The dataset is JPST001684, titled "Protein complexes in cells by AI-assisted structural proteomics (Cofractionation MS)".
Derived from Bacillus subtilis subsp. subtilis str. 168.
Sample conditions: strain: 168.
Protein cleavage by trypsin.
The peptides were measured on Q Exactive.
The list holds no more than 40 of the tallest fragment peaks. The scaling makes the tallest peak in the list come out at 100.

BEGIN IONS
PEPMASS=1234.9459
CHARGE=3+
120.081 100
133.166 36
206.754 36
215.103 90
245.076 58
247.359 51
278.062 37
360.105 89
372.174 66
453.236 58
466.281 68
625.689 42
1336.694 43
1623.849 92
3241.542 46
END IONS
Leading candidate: VDEDFFEELEEVLISADVGFTTVMELIDELKK
Posterior probability: 60%
Lower-ranked matches: something unlisted - 40%
Neutral mass: 3701.816 Da
Fragment matches:
1623.85,y(14)+
215.10,b(2)+
360.11,internal-DED
372.17,internal-EEL
120.08,imm. F